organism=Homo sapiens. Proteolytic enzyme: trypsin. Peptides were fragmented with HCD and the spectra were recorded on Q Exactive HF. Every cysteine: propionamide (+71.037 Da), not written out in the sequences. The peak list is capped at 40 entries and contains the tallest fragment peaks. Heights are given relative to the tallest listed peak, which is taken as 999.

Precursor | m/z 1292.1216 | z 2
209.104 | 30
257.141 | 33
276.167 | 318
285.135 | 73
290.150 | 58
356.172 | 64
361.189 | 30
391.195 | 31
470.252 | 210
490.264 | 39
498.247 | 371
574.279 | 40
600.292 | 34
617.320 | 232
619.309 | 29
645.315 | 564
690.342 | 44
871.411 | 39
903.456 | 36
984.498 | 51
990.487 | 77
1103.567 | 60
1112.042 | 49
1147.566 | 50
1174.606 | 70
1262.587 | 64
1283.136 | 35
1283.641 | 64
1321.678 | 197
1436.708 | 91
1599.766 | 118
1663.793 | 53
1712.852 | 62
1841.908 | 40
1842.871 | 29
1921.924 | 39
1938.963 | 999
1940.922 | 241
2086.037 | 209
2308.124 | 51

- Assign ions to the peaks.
  209.104 -> internal AH; 257.141 -> internal HF-CO; 276.167 -> y2; 285.135 -> internal HF; 290.150 -> b3; 356.172 -> internal FAH; 361.189 -> b4; 391.195 -> y3; 470.252 -> a5; 490.264 -> y4; 498.247 -> b5; 617.320 -> a6; 619.309 -> y5; 645.315 -> b6; 690.342 -> y6; 871.411 -> b8; 903.456 -> y8; 984.498 -> b9; 990.487 -> y9; 1103.567 -> y10; 1112.042 -> y19++; 1147.566 -> b10; 1174.606 -> y11; 1262.587 -> b11; 1283.136 -> p-H2O++; 1283.641 -> p-H2O++ isotope; 1321.678 -> y12; 1436.708 -> y13; 1599.766 -> y14; 1712.852 -> y15; 1841.908 -> y16; 1921.924 -> y17-NH3; 1938.963 -> y17; 2086.037 -> y18; 2308.124 -> b21

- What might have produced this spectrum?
  - AAFAHFPELYDFALSNVAEVDTR | highly likely

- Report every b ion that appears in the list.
  b3, b4, b5, b6, b8, b9, b10, b11 and b21.

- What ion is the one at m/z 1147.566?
  The annotation at m/z 1147.566 is b10, which stands for the first 10 residues (AAFAHFPELY), charge 1+.

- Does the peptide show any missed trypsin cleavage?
  No, none.